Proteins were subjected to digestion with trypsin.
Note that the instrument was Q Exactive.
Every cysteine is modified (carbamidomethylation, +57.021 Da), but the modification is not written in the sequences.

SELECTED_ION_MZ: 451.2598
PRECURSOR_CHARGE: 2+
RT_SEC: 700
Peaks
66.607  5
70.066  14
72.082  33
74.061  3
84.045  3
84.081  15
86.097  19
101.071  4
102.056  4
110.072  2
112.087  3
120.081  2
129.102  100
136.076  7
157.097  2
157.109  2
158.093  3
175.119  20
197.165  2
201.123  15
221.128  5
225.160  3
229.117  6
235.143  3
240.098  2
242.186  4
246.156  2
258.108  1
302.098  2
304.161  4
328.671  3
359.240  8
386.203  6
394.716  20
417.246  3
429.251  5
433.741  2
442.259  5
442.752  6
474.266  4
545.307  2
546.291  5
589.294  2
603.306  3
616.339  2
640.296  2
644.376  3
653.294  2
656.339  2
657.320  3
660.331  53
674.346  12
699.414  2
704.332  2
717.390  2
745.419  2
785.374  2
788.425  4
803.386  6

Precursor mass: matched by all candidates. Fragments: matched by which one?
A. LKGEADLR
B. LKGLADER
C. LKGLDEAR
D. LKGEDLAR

(D)
Matched b and y ions: 7 for A, 7 for B, 7 for C and 9 for D.

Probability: 0.99
Assigned peaks:
- imm(E-H2O), 84.045
- imm(K-NH3), 84.081
- imm(L/I), 86.097
- imm(E), 102.056
- imm(R-NH3), 112.087
- y1-H2O, 157.109
- y1-NH3, 158.093
- y1, 175.119
- b2-NH3, 225.160
- b2, 242.186
- y2, 246.156
- internal GED, 302.098
- y3, 359.240
- y7-NH3++, 386.203
- y7++, 394.716
- y4, 474.266
- y5, 603.306
- y6, 660.331
- y7, 788.425
Probable co-eluting peptide: VEQELER, 2+, precursor 451.73. Ions: b2 229.117, y2 304.161, y3 417.246, y4 546.291, y5 674.346, y6 803.386